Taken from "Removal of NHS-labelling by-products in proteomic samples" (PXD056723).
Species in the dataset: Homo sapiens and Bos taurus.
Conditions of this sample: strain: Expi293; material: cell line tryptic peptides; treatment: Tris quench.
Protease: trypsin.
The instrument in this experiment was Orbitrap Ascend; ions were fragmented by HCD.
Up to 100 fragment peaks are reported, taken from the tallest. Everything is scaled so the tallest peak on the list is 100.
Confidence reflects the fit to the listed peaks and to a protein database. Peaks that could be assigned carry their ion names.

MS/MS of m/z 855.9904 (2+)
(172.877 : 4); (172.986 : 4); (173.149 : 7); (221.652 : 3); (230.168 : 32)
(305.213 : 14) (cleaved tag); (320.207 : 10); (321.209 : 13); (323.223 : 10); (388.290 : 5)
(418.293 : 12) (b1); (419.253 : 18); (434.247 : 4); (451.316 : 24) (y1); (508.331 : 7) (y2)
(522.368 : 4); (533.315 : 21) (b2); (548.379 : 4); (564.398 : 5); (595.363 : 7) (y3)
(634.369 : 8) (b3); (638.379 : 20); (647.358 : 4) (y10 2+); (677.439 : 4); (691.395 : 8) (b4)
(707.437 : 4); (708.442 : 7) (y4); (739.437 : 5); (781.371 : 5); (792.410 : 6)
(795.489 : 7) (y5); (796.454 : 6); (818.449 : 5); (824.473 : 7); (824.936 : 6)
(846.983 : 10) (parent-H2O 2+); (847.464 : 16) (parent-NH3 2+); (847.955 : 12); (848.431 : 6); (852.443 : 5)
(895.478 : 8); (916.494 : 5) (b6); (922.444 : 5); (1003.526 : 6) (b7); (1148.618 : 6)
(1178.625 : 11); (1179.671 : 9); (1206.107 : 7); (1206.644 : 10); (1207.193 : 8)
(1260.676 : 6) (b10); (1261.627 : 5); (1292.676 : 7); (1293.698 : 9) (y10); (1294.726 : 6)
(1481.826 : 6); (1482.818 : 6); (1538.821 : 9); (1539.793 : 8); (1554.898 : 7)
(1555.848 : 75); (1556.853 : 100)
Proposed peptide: (tmtpro)-LDTGPQSLSGK(tmtpro), probability 0.99
Mods: a TMTpro tag on the N-terminus and a TMTpro tag on K11
Chemical formula: C62[13C]14H129N15[15N]4O24
Theoretical neutral mass: 1709.9809 Da
Matched intensity: 25%
Bonds covered: 9 of 10
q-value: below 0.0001